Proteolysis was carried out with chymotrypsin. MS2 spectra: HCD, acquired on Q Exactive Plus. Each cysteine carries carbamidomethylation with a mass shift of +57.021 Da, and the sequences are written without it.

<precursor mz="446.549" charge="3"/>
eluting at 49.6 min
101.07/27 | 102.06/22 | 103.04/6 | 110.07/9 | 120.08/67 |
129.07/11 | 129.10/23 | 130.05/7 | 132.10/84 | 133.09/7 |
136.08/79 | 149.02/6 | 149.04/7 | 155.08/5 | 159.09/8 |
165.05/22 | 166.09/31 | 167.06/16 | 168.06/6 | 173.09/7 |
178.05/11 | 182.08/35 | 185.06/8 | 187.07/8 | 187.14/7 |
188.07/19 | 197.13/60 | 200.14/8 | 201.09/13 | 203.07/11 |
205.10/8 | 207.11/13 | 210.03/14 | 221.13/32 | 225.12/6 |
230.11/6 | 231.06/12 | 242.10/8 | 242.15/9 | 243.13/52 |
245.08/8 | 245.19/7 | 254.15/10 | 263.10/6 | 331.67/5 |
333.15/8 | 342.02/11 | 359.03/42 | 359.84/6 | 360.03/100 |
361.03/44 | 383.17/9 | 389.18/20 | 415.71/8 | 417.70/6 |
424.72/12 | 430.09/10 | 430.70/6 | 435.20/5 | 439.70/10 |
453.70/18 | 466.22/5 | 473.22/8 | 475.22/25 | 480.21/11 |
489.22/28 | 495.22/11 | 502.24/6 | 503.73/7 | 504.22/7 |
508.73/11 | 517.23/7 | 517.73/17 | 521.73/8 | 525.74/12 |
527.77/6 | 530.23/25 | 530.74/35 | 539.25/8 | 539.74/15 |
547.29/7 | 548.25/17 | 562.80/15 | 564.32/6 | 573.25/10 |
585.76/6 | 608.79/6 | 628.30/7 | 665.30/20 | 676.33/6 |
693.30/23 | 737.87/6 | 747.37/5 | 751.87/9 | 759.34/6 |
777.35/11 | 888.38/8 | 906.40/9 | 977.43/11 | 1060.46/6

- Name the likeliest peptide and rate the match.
  1) DDKRFDEATQL [firm]

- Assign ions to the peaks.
  132.10  y1
231.06  b2
331.67  b5++
777.35  b6
389.18  b6++
906.40  b7
453.70  b7++
977.43  b8
489.22  b8++
539.74  b9++
242.15  y2-H2O
243.13  y2-NH3
759.34  b6-H2O
888.38  b7-H2O
480.21  b8-H2O++
1060.46  b9-H2O
530.74  b9-H2O++
203.07  a2
548.25  int. RFDE
101.07  Imm-Q
102.06  Imm-E
120.08  Imm-F

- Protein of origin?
  ATP-dependent 6-phosphofructokinase, liver type (PFKL, P17858), residues 363 to 373.

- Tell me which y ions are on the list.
  y1.

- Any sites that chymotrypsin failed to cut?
  1, namely after F5.